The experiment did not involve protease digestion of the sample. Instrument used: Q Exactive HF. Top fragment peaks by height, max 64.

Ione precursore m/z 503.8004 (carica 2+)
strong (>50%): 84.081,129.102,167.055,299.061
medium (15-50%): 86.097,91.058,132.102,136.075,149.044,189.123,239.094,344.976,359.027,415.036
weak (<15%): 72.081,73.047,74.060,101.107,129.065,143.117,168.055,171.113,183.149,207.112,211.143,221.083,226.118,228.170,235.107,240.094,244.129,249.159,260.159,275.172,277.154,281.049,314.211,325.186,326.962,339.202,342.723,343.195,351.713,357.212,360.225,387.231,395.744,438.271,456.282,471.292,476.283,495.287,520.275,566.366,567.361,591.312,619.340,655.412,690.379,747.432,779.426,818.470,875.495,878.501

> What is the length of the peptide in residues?
9 residues in total.

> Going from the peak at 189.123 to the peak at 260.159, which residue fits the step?
The match is alanine (A): gap 71.036, residue mass 71.037.

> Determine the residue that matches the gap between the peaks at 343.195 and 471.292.
Observed difference: 128.097. Matching residue: lysine (K). Residue mass: 128.095.

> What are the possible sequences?
KVDKLYAGL [0.99]

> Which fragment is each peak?
132.102 [y1], 189.123 [y2], 260.159 [y3], 779.426 [y7], 878.501 [y8], 228.170 [b2], 343.195 [b3], 471.292 [b4], 747.432 [b6], 818.470 [b7], 875.495 [b8], 171.113 [y2-H2O], 211.143 [b2-NH3], 325.186 [b3-H2O], 566.366 [b5-H2O], 101.107 [a1], 495.287 [precursor-NH3++], 72.081 [V immonium], 84.081 [K-NH3 immonium], 86.097 [L/I immonium], 136.075 [Y immonium]